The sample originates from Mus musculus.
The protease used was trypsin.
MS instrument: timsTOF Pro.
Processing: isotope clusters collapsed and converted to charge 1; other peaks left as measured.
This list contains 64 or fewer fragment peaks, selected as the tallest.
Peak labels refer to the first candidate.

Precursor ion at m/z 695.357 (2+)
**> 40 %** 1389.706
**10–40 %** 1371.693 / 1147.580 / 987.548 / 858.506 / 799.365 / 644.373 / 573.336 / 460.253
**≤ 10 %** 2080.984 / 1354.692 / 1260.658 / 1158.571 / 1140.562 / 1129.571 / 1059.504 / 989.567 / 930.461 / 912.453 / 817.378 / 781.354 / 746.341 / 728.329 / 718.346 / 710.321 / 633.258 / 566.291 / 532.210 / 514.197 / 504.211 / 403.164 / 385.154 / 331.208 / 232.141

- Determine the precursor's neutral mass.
  First m/z − 1.00728, then × 2: 1388.699 Da.

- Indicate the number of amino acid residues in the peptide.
  The peptide has 11 residues.

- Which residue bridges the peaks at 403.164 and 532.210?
  Gap of 129.046 observed, consistent with residue mass 129.043 for glutamate (E).

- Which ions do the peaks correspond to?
  y2 at 232.14; y3 at 331.21; b3-H2O at 385.15; b3 at 403.16; y4 at 460.25; a4 at 504.21; b4-H2O at 514.20; b4 at 532.21; y5 at 573.34; y6 at 644.37; a5 at 718.35; b5-H2O at 728.33; b5 at 746.34; b6-H2O at 799.37; b6 at 817.38; y7 at 858.51; b7-H2O at 912.45; b7 at 930.46; y8 at 987.55; b8 at 1059.50; y9-H2O at 1129.57; b9-H2O at 1140.56; y9 at 1147.58; b9 at 1158.57; y10 at 1260.66; parent at 1389.71

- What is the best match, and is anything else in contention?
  {"ELC(cam)EK(hib)AIEVGR": 0.90}